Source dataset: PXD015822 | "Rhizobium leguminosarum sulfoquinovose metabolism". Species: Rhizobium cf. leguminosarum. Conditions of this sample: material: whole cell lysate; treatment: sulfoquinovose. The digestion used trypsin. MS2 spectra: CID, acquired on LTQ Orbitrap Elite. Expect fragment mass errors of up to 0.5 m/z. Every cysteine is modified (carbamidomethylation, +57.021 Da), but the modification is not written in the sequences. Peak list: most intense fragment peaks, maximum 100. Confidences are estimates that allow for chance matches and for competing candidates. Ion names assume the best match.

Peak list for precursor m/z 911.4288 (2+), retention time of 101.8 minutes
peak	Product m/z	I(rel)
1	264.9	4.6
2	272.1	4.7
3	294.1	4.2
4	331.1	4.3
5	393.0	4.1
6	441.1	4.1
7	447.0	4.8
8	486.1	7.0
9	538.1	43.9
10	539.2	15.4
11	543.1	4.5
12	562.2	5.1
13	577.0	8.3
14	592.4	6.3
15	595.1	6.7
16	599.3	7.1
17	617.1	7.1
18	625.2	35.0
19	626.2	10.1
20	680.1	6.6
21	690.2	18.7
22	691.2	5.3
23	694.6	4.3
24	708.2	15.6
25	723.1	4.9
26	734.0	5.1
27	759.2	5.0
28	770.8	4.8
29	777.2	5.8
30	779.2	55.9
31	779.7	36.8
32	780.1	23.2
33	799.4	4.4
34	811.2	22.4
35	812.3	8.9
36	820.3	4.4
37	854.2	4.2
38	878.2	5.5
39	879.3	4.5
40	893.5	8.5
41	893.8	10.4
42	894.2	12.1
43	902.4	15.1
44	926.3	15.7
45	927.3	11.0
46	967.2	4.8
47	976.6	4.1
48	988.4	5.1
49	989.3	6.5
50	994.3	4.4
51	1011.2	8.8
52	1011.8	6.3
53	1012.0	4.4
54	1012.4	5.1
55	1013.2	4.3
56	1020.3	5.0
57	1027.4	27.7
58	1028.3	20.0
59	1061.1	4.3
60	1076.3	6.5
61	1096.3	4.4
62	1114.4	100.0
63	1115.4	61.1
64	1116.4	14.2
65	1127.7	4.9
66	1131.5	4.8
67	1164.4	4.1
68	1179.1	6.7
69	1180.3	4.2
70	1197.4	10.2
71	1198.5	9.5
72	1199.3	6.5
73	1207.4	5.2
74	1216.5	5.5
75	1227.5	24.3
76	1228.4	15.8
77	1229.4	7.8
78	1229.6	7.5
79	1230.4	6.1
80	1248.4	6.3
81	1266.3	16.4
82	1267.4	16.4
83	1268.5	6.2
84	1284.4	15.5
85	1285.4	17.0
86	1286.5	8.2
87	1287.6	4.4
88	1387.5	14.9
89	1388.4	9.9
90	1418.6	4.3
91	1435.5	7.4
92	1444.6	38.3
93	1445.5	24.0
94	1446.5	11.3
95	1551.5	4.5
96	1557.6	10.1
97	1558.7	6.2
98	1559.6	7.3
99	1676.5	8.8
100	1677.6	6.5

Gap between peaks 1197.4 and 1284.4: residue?
The spacing of 87.0 matches serine (S), whose residue mass is 87.0.

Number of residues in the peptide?
Residues: 15.

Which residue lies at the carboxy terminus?
K (lysine).

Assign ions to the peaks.
264.9 = b2 | 294.1 = y2 | 441.1 = y3 | 538.1 = y4 | 539.2 = y4 iso1 | 577.0 = b5-18 | 595.1 = b5 | 625.2 = y5 | 626.2 = y5 iso1 | 680.1 = a6 | 690.2 = b6-18 | 708.2 = b6 | 777.2 = b7-18 | 779.2 = y13(2+) | 811.2 = y6 | 812.3 = y6 iso1 | 878.2 = b8-18 | 902.4 = p-18(2+) | 926.3 = y7 | 927.3 = y7 iso1 | 1011.2 = b9 | 1027.4 = y8 | 1028.3 = y8 iso1 | 1114.4 = y9 | 1115.4 = y9 iso1 | 1197.4 = b10 | 1198.5 = b10 iso1 | 1227.5 = y10 | 1228.4 = y10 iso1 | 1284.4 = b11 | 1387.5 = y11 | 1388.4 = y11 iso1 | 1444.6 = y12 | 1445.5 = y12 iso1 | 1557.6 = y13 | 1558.7 = y13 iso1

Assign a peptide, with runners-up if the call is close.
TYLGCISTDWSPFFK
P(correct): 99%

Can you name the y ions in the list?
y2, y3, y4, y5, y6, y7, y8, y9, y10, y11, y12 and y13.

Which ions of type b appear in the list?
b2, b5, b6, b9, b10 and b11.

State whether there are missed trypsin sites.
No, none.

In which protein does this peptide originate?
BMP family ABC transporter substrate-binding protein (A4U53_15435, A0A179BXS3, Rhizobium leguminosarum), residues 254 to 268 (not unique: other genes encoding it, 7).